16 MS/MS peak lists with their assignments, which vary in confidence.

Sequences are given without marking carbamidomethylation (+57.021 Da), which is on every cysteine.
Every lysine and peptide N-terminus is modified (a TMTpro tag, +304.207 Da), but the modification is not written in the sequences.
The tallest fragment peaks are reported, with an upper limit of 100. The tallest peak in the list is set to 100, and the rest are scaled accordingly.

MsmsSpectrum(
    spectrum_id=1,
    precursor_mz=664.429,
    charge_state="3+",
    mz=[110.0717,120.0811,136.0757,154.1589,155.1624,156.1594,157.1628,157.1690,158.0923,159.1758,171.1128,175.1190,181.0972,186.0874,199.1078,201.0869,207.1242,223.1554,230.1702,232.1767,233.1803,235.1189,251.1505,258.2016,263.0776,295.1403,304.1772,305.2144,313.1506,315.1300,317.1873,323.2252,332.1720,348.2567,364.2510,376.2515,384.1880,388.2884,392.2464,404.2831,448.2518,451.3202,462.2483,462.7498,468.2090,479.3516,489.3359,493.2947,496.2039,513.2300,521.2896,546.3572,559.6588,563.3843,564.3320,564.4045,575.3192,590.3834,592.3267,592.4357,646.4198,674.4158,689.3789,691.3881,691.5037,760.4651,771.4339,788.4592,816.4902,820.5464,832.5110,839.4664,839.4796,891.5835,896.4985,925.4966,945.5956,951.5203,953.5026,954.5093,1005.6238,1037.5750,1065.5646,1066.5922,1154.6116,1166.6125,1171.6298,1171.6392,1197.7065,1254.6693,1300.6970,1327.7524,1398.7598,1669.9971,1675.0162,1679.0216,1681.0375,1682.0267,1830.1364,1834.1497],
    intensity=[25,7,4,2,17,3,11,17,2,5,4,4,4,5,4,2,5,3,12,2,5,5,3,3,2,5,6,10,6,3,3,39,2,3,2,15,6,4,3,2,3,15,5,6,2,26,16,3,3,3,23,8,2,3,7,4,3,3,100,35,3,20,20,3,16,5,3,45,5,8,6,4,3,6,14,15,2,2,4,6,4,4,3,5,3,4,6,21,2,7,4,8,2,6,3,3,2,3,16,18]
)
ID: ALTLEIYKK
Conf.: 90%
Molecular formula: C75[13C]21H162N14[15N]6O23; Residues whose order the peaks leave open: L4-E5, Y7-K8
Fragment ions: 136.0757 [imm(Y)]; 305.2144 [whole tag]; 348.2567 [a1]; 376.2515 [b1]; 451.3202 [y1]; 489.3359 [b2]; 590.3834 [b3]; 832.5110 [b5]; 945.5956 [b6]

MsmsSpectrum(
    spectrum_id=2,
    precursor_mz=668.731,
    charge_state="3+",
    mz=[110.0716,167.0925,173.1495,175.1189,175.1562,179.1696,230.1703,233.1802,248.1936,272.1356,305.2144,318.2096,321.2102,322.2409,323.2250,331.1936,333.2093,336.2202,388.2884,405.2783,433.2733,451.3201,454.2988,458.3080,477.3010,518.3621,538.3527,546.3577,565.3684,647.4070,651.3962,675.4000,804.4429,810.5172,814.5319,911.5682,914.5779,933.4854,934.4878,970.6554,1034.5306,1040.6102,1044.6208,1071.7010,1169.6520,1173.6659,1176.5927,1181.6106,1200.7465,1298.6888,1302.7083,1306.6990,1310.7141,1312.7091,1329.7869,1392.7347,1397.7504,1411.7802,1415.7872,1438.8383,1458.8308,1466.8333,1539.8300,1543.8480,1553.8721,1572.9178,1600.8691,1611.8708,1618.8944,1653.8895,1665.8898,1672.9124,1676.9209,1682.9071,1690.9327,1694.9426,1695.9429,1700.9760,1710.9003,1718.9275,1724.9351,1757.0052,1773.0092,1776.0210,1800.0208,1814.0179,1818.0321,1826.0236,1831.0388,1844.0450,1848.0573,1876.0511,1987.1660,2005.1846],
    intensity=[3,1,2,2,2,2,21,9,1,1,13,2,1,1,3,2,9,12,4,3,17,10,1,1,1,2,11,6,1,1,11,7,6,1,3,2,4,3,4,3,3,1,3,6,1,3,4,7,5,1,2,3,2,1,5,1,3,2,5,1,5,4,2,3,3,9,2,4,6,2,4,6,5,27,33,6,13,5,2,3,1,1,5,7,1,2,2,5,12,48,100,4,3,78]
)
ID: QLEEETKSK
Conf.: 90%
Molecular formula: C69[13C]21H153N15[15N]6O28; Residues whose order the peaks leave open: none
Fragment ions: 305.2144 [whole tag]; 405.2783 [a1]; 433.2733 [b1]; 451.3201 [y1]; 518.3621 [a2]; 538.3527 [y2]; 546.3577 [b2]; 647.4070 [a3]; 675.4000 [b3]; 804.4429 [b4]; 933.4854 [b5]; 970.6554 [y3]; 1034.5306 [b6]; 1071.7010 [y4]; 1200.7465 [y5]; 1329.7869 [y6]; 1438.8383 [a7]; 1458.8308 [y7]; 1466.8333 [b7]; 1553.8721 [b8]

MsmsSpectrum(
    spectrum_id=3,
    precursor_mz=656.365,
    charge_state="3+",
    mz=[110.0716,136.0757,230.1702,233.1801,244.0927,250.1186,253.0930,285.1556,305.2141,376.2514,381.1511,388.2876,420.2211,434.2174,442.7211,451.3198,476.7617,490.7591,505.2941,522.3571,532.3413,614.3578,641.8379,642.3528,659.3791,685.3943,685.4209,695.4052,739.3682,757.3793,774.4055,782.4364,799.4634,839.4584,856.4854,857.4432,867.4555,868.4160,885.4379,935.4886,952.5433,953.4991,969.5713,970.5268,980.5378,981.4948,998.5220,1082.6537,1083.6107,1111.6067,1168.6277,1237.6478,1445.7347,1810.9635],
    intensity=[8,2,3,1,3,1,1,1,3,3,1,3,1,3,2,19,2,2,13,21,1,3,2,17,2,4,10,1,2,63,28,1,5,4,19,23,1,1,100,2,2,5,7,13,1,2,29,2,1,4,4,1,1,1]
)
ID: AEHDQLLGNYAK
Conf.: 99%
Molecular formula: C75[13C]14H141N19[15N]4O26; Residues whose order the peaks leave open: none
Fragment ions: 110.0716 [imm(H)]; 136.0757 [imm(Y)]; 244.0927 [int DQ]; 253.0930 [int HD]; 285.1556 [int LGN]; 305.2141 [whole tag]; 376.2514 [b1]; 381.1511 [int HDQ]; 434.2174 [b5-H2O++]; 451.3198 [y1]; 490.7591 [b6-H2O++]; 505.2941 [b2]; 522.3571 [y2]; 614.3578 [a3]; 641.8379 [b9++]; 642.3528 [b3]; 685.4209 [y3]; 739.3682 [b4-H2O]; 757.3793 [b4]; 782.4364 [y4-NH3]; 799.4634 [y4]; 839.4584 [y5-NH3]; 856.4854 [y5]; 857.4432 [a5]; 868.4160 [b5-NH3]; 885.4379 [b5]; 952.5433 [y6-NH3]; 969.5713 [y6]; 970.5268 [a6]; 981.4948 [b6-NH3]; 998.5220 [b6]; 1082.6537 [y7]; 1083.6107 [a7]; 1111.6067 [b7]; 1168.6277 [b8]; 1445.7347 [b10]

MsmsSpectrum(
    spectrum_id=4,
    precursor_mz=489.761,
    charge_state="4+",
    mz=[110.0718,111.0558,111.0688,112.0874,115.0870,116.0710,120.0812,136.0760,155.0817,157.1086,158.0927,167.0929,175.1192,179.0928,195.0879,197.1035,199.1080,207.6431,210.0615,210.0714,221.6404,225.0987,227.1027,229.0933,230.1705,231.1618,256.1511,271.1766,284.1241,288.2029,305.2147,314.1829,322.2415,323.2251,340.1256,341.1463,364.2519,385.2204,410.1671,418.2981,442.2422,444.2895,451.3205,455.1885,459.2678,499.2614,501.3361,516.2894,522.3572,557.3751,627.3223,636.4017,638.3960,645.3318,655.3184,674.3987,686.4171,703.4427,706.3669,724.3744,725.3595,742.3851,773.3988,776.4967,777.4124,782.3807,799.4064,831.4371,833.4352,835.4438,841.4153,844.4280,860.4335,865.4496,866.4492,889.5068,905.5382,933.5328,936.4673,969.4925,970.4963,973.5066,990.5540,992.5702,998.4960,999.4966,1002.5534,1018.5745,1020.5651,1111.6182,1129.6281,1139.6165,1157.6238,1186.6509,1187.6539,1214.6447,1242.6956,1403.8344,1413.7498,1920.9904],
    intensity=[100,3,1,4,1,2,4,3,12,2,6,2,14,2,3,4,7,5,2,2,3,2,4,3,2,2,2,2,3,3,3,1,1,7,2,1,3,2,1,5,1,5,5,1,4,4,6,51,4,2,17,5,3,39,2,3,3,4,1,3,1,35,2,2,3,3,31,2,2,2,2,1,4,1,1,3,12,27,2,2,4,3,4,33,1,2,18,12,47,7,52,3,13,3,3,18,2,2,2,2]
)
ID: RLETESHGPEGGNLR
Conf.: 99%
Molecular formula: C75[13C]7H135N25[15N]2O28; Residues whose order the peaks leave open: L2-E3, T4-E5, G12-N13
Fragment ions: 110.0718 [imm(H)]; 112.0874 [imm(R-NH3)]; 155.0817 [int GP]; 157.1086 [y1-H2O]; 158.0927 [y1-NH3]; 167.0929 [int HG-CO]; 175.1192 [y1]; 195.0879 [int HG]; 197.1035 [int SH-CO]; 199.1080 [int PE-CO]; 225.0987 [int SH]; 227.1027 [int PE]; 229.0933 [int GGN]; 231.1618 [b1++]; 271.1766 [y2-NH3]; 284.1241 [int GPE]; 288.2029 [y2]; 305.2147 [whole tag]; 341.1463 [int GPEG]; 385.2204 [y3-NH3]; 442.2422 [y4-NH3]; 455.1885 [int TESH]; 459.2678 [y4]; 499.2614 [y5-NH3]; 516.2894 [y5]; 557.3751 [b2-NH3]; 627.3223 [y6-H2O]; 645.3318 [y6]; 686.4171 [b3-NH3]; 703.4427 [b3]; 724.3744 [y7-H2O]; 725.3595 [y7-NH3]; 742.3851 [y7]; 782.3807 [y8-NH3]; 799.4064 [y8]; 905.5382 [a5]; 933.5328 [b5]; 936.4673 [y9]; 992.5702 [a6]; 1002.5534 [b6-H2O]; 1020.5651 [b6]; 1129.6281 [a7]; 1139.6165 [b7-H2O]; 1157.6238 [b7]; 1186.6509 [a8]; 1187.6539 [a8 M+1]; 1214.6447 [b8]

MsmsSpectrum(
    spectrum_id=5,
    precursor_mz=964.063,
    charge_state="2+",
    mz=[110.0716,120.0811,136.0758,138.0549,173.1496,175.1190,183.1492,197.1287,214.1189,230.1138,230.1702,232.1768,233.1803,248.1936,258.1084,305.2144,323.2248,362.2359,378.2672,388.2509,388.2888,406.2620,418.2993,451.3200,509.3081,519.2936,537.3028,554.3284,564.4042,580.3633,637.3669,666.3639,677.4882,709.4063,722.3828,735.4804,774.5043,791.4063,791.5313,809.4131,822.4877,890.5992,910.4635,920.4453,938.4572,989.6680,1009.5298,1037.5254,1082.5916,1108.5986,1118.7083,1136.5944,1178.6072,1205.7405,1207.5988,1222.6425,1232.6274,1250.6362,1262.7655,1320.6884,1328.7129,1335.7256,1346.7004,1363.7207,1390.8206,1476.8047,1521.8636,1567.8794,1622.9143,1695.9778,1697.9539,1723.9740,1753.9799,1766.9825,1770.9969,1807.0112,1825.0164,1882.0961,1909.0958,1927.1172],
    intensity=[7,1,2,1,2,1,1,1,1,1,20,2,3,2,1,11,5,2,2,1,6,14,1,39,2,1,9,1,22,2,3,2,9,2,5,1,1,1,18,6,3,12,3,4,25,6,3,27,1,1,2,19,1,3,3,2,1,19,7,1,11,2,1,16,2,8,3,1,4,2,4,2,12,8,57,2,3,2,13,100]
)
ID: TMQGSEVVNILK
Conf.: 99%
Molecular formula: C72[13C]14H149N17[15N]4O25S; Residues whose order the peaks leave open: none
Fragment ions: 214.1189 [int VN]; 305.2144 [whole tag]; 378.2672 [a1]; 406.2620 [b1]; 451.3200 [y1]; 509.3081 [a2]; 519.2936 [b2-H2O]; 537.3028 [b2]; 564.4042 [y2]; 637.3669 [a3]; 677.4882 [y3]; 722.3828 [b4]; 774.5043 [y4-NH3]; 791.4063 [b5-H2O]; 791.5313 [y4]; 809.4131 [b5]; 890.5992 [y5]; 910.4635 [a6]; 920.4453 [b6-H2O]; 938.4572 [b6]; 989.6680 [y6]; 1009.5298 [a7]; 1037.5254 [b7]; 1108.5986 [a8]; 1118.7083 [y7]; 1136.5944 [b8]; 1205.7405 [y8]; 1222.6425 [a9]; 1232.6274 [b9-H2O]; 1250.6362 [b9]; 1262.7655 [y9]; 1335.7256 [a10]; 1346.7004 [b10-NH3]; 1363.7207 [b10]; 1390.8206 [y10]; 1476.8047 [b11]; 1521.8636 [y11]; 1927.1172 [parent]

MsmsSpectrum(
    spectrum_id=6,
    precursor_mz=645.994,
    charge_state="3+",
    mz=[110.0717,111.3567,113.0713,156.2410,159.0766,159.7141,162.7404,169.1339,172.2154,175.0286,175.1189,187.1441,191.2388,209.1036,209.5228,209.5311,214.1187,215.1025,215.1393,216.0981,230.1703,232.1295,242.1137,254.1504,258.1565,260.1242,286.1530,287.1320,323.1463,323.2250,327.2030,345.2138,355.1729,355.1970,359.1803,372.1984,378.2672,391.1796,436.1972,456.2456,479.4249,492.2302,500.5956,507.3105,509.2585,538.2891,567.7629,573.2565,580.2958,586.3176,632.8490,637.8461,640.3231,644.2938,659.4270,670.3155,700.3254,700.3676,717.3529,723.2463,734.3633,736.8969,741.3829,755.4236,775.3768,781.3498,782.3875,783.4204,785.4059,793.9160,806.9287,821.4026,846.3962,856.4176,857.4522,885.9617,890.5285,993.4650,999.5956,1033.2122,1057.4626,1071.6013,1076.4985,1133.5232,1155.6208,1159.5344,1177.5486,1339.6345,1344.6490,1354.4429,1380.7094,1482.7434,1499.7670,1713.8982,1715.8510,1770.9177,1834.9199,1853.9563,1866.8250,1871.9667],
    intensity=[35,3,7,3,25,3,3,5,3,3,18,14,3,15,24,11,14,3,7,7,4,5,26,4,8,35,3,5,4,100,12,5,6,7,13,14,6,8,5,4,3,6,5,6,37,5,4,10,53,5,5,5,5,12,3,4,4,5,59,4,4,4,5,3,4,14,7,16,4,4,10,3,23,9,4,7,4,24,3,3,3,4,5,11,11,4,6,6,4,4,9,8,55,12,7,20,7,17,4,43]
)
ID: TGTITTFEHAHNM(ox)R
Conf.: 90%
Molecular formula: C76[13C]7H131N23[15N]2O26S; Residues whose order the peaks leave open: T1-T6, F7-E8, N12-M13
Fragment ions: 110.0717 [imm(H)]; 175.1189 [y1]; 258.1565 [y2-CH4SO]; 287.1320 [y4++]; 359.1803 [y6-CH4SO++]; 372.1984 [y3-CH4SO]; 378.2672 [a1]; 391.1796 [y6++]; 436.1972 [y3]; 509.2585 [y4-CH4SO]; 573.2565 [y4]; 580.2958 [y5-CH4SO]; 640.3231 [parent-NH3+++]; 644.2938 [y5]; 717.3529 [y6-CH4SO]; 781.3498 [y6]; 846.3962 [y7-CH4SO]; 993.4650 [y8-CH4SO]; 1057.4626 [y8]; 1155.6208 [b8]

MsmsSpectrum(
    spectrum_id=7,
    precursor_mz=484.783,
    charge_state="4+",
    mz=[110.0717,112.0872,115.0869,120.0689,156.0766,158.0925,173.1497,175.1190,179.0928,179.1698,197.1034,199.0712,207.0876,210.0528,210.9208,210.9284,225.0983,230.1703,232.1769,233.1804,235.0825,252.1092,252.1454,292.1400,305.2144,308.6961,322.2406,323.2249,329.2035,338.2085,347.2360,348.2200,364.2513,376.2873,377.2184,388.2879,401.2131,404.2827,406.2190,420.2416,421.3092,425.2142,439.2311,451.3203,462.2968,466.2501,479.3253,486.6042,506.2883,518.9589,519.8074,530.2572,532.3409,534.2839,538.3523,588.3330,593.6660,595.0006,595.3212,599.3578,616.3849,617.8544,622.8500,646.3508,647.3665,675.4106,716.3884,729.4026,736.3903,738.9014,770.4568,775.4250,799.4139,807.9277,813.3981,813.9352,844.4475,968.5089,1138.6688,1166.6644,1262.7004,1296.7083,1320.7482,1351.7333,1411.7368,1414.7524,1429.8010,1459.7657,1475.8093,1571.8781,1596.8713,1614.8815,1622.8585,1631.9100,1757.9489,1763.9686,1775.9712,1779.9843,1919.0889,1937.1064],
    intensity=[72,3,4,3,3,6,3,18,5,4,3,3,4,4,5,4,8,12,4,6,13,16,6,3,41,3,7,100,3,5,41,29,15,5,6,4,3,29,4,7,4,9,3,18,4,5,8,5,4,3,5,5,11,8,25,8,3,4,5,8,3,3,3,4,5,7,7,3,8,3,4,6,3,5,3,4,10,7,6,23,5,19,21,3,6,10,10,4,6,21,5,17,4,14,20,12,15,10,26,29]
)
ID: not identified

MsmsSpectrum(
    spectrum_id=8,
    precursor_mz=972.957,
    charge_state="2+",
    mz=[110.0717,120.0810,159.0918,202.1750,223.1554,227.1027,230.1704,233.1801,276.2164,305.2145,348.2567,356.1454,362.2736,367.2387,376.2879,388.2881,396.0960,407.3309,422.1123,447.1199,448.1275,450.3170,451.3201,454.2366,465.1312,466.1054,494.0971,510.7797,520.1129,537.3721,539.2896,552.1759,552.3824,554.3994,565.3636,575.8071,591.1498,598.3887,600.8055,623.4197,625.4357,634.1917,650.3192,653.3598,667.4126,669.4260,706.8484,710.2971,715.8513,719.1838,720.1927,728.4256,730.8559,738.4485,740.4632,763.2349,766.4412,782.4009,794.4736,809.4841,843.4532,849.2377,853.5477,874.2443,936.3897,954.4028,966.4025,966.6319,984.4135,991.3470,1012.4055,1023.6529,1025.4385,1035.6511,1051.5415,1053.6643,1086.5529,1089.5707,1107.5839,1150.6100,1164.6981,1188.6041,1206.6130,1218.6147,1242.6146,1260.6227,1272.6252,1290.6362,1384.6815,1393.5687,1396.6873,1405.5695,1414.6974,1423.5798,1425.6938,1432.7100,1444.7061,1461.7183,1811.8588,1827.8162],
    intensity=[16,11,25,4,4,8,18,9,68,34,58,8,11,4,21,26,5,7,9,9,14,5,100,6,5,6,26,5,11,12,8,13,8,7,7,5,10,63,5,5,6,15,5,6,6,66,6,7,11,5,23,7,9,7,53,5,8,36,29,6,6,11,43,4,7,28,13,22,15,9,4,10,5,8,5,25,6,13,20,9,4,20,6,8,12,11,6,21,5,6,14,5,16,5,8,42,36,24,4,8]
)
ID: no reliable match

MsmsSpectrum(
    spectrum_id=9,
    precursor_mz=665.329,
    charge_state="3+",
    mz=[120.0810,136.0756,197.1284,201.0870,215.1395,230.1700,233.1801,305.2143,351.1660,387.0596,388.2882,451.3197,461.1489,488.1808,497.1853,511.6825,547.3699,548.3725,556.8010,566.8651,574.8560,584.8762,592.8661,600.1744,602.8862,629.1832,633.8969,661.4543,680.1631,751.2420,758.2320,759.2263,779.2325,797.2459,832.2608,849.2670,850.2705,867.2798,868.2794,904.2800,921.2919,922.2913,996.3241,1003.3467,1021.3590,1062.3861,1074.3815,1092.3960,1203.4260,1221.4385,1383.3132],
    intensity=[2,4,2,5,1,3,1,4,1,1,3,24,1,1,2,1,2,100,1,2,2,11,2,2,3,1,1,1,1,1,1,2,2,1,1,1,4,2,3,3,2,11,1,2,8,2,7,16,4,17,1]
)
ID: unidentified

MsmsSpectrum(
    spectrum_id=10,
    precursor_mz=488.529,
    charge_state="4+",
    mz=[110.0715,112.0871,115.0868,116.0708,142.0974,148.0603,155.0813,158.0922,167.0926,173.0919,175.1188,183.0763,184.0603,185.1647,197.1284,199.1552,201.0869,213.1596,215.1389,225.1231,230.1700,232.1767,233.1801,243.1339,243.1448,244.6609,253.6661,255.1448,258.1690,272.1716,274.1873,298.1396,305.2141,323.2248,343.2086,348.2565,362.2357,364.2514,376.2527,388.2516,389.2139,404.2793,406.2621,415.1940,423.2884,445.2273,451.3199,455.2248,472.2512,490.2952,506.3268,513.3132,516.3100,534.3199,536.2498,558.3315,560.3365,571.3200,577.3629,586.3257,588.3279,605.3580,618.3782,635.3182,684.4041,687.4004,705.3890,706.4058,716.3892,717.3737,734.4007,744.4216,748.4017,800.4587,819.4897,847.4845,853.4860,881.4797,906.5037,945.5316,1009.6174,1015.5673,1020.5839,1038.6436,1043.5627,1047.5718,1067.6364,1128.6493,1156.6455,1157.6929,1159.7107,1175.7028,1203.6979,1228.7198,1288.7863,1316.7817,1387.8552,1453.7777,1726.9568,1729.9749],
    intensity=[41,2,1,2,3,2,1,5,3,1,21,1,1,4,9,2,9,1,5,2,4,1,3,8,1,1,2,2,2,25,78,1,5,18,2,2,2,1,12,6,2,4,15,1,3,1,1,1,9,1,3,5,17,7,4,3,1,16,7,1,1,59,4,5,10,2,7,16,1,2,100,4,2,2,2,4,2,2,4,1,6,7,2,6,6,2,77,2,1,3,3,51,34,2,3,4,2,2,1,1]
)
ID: unassigned

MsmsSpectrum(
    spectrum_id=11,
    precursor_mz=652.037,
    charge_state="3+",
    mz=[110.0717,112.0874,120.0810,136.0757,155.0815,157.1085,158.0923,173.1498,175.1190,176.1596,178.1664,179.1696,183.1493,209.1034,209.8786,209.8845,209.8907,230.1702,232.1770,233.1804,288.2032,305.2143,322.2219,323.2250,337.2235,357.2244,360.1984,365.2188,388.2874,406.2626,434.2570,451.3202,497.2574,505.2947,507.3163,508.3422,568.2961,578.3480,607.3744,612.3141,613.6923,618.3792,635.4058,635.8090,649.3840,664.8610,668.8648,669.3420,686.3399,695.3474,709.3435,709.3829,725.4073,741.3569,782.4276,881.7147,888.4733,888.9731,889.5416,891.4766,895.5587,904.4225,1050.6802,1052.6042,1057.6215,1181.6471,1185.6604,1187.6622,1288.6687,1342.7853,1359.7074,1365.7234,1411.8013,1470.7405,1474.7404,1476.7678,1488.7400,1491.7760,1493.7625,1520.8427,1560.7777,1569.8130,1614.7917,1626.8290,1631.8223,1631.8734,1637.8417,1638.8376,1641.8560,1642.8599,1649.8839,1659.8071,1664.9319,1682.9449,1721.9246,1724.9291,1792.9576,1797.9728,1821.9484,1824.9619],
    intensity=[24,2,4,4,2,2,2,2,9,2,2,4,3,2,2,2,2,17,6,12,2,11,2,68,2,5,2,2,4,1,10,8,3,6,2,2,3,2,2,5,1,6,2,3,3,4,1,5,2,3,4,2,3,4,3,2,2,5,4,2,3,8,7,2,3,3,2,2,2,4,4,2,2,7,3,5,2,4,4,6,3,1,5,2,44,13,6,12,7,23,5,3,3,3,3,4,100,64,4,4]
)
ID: no peptide assigned

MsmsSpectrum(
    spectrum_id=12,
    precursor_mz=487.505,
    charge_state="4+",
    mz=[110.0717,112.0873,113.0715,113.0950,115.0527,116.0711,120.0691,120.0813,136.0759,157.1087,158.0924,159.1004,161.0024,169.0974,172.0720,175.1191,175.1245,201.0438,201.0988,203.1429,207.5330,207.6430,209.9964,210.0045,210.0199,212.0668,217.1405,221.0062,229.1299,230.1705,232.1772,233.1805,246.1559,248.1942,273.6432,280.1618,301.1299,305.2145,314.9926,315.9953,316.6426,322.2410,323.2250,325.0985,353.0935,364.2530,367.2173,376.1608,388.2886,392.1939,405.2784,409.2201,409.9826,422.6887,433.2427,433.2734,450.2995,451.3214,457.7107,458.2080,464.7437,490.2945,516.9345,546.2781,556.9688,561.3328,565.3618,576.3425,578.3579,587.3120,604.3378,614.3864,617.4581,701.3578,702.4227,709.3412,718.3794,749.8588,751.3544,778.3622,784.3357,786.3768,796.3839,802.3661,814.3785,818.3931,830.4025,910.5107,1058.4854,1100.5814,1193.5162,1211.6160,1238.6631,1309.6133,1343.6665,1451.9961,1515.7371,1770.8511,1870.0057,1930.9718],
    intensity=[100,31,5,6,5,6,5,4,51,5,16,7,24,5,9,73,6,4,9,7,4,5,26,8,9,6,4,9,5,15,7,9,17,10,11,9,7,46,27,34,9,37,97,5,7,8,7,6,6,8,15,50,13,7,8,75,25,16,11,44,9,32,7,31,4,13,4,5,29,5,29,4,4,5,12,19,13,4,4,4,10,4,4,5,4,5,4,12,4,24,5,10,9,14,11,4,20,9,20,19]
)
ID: unassigned

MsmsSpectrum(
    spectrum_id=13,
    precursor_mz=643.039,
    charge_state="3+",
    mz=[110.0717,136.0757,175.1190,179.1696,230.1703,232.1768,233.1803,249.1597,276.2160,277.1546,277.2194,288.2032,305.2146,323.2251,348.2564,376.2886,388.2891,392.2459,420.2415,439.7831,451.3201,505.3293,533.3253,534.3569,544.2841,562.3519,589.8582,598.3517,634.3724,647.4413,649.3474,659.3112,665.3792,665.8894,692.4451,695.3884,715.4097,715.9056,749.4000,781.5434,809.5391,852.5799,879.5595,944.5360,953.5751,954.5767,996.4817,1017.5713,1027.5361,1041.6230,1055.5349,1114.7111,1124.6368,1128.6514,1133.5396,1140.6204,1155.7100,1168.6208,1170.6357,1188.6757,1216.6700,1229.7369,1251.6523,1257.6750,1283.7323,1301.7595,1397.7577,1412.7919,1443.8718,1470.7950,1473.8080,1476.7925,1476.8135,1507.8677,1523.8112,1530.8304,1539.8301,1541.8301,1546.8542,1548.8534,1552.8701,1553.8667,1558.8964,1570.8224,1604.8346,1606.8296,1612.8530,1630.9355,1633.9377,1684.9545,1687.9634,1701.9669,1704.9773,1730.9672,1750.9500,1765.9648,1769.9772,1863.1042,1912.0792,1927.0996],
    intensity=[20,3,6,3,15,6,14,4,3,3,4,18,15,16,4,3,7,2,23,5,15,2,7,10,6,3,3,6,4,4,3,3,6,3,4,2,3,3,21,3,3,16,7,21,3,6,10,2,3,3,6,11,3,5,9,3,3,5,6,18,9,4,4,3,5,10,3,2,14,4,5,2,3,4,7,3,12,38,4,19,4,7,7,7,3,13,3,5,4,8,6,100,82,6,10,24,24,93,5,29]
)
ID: no peptide assigned

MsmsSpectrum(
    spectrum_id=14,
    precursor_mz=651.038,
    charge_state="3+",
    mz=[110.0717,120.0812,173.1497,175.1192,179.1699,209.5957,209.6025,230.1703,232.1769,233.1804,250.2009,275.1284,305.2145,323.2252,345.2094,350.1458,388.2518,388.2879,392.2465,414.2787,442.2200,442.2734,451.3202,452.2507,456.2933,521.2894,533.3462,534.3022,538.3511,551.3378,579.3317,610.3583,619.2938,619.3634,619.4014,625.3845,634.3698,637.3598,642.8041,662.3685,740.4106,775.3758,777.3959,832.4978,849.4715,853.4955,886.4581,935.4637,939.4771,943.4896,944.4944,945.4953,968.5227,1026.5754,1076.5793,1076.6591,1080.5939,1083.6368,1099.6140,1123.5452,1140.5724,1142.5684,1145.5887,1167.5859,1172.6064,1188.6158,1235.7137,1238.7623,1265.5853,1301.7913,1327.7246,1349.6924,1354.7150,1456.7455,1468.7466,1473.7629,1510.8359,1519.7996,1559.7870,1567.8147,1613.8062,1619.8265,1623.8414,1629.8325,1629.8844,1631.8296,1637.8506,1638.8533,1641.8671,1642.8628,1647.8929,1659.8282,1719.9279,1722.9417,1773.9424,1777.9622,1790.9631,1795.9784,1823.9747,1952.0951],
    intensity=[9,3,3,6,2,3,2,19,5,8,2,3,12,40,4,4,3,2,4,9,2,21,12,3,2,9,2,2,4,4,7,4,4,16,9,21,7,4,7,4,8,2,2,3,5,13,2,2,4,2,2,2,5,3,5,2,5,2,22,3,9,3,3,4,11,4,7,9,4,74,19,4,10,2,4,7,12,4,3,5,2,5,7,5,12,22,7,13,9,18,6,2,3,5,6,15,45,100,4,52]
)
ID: not identified

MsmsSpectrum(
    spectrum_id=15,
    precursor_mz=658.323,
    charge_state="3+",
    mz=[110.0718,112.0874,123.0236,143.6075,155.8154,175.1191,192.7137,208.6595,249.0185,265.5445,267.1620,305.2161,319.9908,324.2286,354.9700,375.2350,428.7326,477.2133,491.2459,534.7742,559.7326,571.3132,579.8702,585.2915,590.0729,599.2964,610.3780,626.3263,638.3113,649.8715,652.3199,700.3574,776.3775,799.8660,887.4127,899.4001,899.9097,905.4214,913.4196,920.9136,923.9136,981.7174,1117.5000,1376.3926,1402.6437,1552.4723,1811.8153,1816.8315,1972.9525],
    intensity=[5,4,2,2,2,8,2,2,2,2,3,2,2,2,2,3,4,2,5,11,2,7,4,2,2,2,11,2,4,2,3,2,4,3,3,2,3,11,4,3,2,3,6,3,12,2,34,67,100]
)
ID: not identified

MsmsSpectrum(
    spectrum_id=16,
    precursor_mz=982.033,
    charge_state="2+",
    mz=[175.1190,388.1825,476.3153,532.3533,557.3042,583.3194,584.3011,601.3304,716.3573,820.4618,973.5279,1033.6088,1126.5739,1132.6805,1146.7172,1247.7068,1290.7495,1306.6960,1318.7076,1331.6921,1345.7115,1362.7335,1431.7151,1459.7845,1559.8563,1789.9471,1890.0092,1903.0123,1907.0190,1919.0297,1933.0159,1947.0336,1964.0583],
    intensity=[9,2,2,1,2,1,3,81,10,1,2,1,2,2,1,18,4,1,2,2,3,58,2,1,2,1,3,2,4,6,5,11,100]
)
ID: RDVEMQVSIPVETR
Conf.: 60%
Fragment ions: 175.1190 [y1]; 388.1825 [y3-NH3]; 583.3194 [y5-H2O]; 584.3011 [y5-NH3]; 601.3304 [y5]; 973.5279 [parent-NH3++]; 1345.7115 [b9-NH3]; 1362.7335 [b9]; 1459.7845 [b10]

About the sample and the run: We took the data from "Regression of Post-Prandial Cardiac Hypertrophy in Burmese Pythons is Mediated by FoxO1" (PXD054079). Species sampled: Python bivittatus. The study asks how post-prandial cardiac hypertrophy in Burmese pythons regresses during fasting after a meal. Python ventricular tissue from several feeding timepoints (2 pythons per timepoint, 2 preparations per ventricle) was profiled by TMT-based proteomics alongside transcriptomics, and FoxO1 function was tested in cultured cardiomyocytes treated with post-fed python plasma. Cleaved with trypsin. Instrument = Q Exactive HF-X. Fragment m/z values are singly charged equivalents where a charge could be assigned, and as recorded otherwise.